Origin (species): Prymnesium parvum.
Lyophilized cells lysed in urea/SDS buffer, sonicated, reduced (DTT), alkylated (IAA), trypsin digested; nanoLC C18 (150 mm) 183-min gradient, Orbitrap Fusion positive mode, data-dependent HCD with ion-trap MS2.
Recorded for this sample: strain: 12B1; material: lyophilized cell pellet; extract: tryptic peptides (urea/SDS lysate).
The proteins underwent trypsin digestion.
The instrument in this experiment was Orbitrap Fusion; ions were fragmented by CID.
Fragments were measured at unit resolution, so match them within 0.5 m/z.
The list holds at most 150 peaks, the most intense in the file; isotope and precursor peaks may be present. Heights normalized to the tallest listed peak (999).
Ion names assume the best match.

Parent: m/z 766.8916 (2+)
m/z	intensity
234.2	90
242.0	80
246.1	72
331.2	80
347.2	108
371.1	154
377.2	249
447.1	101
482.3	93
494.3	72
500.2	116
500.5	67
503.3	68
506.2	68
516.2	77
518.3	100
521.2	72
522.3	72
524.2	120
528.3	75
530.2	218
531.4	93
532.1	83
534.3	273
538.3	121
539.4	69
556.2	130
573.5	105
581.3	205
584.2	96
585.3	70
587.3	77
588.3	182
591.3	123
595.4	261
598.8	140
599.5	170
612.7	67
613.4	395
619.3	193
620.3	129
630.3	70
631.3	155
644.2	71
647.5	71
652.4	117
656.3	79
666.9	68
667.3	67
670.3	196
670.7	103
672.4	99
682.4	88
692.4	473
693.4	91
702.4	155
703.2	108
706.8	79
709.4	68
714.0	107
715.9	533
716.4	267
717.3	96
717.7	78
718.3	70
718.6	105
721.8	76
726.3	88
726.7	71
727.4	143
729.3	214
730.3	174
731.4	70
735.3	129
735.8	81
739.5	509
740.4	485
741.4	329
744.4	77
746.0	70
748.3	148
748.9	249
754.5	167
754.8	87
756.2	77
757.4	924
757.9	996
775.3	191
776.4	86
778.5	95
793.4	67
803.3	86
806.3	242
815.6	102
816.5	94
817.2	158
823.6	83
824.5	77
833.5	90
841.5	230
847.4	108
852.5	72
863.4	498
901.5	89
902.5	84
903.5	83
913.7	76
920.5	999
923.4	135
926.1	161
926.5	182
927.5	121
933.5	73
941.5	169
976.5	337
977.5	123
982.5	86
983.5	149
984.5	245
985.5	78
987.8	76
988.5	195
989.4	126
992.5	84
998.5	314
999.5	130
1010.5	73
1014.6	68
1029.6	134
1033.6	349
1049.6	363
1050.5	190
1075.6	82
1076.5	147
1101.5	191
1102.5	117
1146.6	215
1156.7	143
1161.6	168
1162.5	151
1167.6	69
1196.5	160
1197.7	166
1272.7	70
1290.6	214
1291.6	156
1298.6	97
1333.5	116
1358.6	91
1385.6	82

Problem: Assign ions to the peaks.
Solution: 377.2 [y3], 524.2 [y4], 692.4 [y6], 806.3 [y7], 863.4 [y8], 920.5 [y9], 1033.6 [y10], 1146.6 [y11], 500.2 [b5], 613.4 [b6], 670.3 [b7], 727.4 [b8], 841.5 [b9], 1156.7 [b12], 1358.6 [b14], 482.3 [b5-H2O], 652.4 [b7-H2O], 709.4 [b8-H2O], 595.4 [b6-H2O or y5], 757.9 [p-H2O++], 693.4 [y6 isotope]

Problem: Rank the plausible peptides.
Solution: GTDILLGGNPAFMAR (prob. 99%)